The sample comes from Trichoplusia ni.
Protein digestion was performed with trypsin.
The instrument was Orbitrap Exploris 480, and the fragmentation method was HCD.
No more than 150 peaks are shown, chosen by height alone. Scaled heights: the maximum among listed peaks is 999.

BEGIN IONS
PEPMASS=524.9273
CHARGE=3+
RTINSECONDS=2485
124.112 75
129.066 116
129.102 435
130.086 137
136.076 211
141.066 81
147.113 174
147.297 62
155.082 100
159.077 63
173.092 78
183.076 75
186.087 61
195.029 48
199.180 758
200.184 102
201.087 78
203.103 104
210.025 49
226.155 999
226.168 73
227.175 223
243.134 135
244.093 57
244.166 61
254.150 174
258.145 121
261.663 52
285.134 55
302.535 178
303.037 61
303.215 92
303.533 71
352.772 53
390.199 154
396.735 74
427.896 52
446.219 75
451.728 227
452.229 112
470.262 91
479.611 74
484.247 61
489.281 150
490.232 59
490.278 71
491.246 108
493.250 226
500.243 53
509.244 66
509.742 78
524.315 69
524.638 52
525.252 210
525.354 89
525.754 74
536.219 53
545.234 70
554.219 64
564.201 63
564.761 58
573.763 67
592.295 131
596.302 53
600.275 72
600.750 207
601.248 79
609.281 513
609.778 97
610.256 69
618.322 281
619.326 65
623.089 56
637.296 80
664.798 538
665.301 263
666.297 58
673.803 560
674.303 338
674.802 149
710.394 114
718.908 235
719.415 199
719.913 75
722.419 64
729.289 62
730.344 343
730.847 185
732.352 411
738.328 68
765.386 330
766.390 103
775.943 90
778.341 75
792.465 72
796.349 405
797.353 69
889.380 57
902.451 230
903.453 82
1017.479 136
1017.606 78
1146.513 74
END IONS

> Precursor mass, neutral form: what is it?
Result 1571.760 Da; calc: (m/z − 1.00728) × 3.

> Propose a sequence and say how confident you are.
LLEAEDHFEGERK, probability 99%

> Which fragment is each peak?
199.180 [a2]; 673.803 [y11++]; 664.798 [y11-H2O++]; 609.281 [y10++]; 129.102 [y1-H2O]; 730.344 [y12++]; 674.303 [y11++ 13C]; 765.386 [y6]; 618.322 [y5]; 665.301 [y11-H2O++ 13C]; 902.451 [y7]; 451.728 [y7++]; 227.175 [b2]; 730.847 [y12++ 13C]; 147.113 [y1]; 489.281 [y4]; 674.802 [y11++ 13C2]; 130.086 [y1-NH3]; 1017.479 [y8]; 243.134 [int(LE)]; 452.229 [y7++ 13C]; 766.390 [y6 13C]; 200.184 [a2 13C]; 609.778 [y10++ 13C]; 303.215 [y2]; 903.453 [y7 13C]; 201.087 [int(EA)]; 509.742 [y8++ 13C]; 173.092 [int(EA-CO)]; 183.076 [int(EA-H2O)]; 1146.513 [y9]; 600.275 [y10-H2O++]; 573.763 [y9++]; 509.244 [y8++]; 619.326 [y5 13C]; 564.761 [y9-H2O++]; 285.134 [int(HF)]

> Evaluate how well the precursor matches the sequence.
We calculate m/z 524.9266, so the error is +1.3 ppm.

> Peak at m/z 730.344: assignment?
The peak at m/z 730.344 comes from y12++, that is, the last 12 residues (LEAEDHFEGERK), charge 2+.